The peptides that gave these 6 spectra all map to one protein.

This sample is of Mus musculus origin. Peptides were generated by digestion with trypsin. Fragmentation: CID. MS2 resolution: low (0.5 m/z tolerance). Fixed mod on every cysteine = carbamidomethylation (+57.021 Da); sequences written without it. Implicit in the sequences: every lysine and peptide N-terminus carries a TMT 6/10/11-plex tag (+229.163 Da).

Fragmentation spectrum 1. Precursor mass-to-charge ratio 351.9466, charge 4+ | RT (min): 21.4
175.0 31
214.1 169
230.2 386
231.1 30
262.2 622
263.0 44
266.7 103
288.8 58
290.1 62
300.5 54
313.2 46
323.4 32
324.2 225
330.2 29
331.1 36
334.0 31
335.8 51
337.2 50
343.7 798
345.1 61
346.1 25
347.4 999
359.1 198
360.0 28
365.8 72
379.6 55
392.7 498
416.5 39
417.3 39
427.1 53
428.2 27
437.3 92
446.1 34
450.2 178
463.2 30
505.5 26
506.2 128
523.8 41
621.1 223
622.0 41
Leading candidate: EFDHDRK, 0.99
Marked peaks:
y2++: 266.7
y3++: 324.2
y4++: 392.7
y4+++: 262.2
y5++: 450.2
y6++: 523.8
b1: 359.1
b2: 506.2
b3: 621.1
b4++: 379.6
b5++: 437.3
a1: 331.1
b6+++ or y6-H2O+++: 343.7
parent-H2O++++: 347.4
b1 isotope: 360.0
b3 isotope: 622.0

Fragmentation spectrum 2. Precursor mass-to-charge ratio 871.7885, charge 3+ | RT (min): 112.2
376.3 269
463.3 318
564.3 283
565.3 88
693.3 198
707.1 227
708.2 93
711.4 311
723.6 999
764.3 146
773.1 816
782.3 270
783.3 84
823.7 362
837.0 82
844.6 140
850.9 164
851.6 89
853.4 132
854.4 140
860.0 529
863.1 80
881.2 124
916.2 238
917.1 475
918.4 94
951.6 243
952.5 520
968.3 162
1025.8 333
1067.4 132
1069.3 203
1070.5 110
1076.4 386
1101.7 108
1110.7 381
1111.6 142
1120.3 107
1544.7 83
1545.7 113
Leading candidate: QDSFPISLEQAVTDAAM(+15.99)TSK, 0.99
Marked peaks:
y1: 376.3
y2: 463.3
y3: 564.3
y4: 711.4
y5: 782.3
y6: 853.4
y7: 968.3
y8: 1069.3
b4: 707.1
b11++: 723.6
b12: 1544.7
b12++: 773.1
b13++: 823.7
b14++: 881.2
b15++: 916.2
b16++: 952.5
b17++: 1025.8
b18++: 1076.4
y4-H2O: 693.3
b19-H2O++: 1110.7
y5-H2O or b12-H2O++: 764.3
y3 isotope: 565.3
b4 isotope: 708.2
y5 isotope: 783.3
y8 isotope: 1070.5

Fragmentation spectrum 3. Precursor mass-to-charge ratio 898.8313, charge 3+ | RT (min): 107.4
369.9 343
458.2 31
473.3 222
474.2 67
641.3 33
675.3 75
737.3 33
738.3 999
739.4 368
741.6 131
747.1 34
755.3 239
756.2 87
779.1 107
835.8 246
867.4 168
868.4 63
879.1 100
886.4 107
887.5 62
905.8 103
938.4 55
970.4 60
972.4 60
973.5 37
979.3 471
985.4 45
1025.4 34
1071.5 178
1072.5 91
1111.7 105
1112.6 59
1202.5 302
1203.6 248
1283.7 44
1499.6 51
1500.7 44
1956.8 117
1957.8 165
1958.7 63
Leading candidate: QSTEPSIVMPSIGLSAEPPAPK, 0.99
Marked peaks:
y2: 473.3
y4: 641.3
y5: 738.3
y5++: 369.9
y6: 867.4
y7: 938.4
y8: 1025.4
y13++: 747.1
b4: 675.3
b7: 972.4
b8: 1071.5
b9: 1202.5
b12: 1499.6
b13++: 779.1
b14++: 835.8
b15++: 879.1
b17: 1956.8
b17++: 979.3
b20++: 1111.7
b5-NH3: 755.3
b12-H2O++: 741.6
b16-H2O++ or b16-NH3++: 905.8
y2 isotope: 474.2
y5 isotope: 739.4
b5-NH3 isotope: 756.2
y6 isotope: 868.4
b7 isotope: 973.5
b8 isotope: 1072.5
b9 isotope: 1203.6
b12 isotope: 1500.7
b17 isotope: 1957.8

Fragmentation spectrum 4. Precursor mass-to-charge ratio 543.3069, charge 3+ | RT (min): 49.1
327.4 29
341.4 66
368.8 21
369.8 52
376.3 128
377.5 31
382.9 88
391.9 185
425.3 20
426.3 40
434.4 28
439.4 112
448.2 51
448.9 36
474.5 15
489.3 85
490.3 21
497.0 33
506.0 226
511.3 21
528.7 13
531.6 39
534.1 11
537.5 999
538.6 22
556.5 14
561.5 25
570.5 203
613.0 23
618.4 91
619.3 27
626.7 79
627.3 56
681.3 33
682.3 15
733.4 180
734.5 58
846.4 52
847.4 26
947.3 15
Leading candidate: GQEHTIDELK, 0.99
Marked peaks:
y1: 376.3
y2: 489.3
y3: 618.4
y4: 733.4
y5: 846.4
b4: 681.3
b5++: 391.9
b7++: 506.0
b8++: 570.5
b9++: 626.7
b5-H2O++: 382.9
b6-H2O++: 439.4
parent-H2O+++: 537.5
y2 isotope: 490.3
y3 isotope: 619.3
b4 isotope: 682.3
y4 isotope: 734.5
y5 isotope: 847.4

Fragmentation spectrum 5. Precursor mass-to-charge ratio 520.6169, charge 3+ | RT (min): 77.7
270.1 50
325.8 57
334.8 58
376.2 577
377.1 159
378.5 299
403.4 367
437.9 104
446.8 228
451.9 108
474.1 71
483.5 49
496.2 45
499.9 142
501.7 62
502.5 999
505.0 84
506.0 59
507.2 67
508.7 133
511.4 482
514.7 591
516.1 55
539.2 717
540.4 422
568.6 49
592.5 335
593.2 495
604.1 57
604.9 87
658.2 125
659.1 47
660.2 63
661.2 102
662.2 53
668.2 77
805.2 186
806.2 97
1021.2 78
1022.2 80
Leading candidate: EEVAFSEYK, 0.99
Marked peaks:
y1: 376.2
y2: 539.2
y2++: 270.1
y3: 668.2
y4++: 378.5
y5++: 451.9
b4: 658.2
b5: 805.2
b5++: 403.4
b6++: 446.8
b7++: 511.4
b8++: 593.2
parent-H2O+++: 514.7
y1 isotope: 377.1
b4 isotope: 659.1
b5 isotope: 806.2

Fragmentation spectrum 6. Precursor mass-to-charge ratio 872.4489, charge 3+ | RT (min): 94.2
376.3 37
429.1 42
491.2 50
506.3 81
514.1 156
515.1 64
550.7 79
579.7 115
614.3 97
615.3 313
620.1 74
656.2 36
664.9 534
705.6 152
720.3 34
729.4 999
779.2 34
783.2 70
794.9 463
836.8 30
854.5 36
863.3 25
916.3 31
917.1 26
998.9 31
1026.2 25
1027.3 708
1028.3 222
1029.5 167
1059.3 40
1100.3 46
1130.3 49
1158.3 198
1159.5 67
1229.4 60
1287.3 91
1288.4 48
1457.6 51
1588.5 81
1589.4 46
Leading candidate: LEGAGSATIAEVEMPFYEDK, 0.99
Marked peaks:
y1: 376.3
y2: 491.2
y3: 620.1
y4: 783.2
y6: 1027.3
y6++: 514.1
y7: 1158.3
y7++: 579.7
y8: 1287.3
b8: 916.3
b10: 1100.3
b10++: 550.7
b11: 1229.4
b11++: 615.3
b12++: 664.9
b13: 1457.6
b13++: 729.4
b14: 1588.5
b14++: 794.9
b13-H2O++: 720.3
y6 isotope: 1028.3
y7 isotope: 1159.5
y8 isotope: 1288.4
b14 isotope: 1589.4

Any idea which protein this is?
Microtubule-associated protein 2 (Map2, P20357).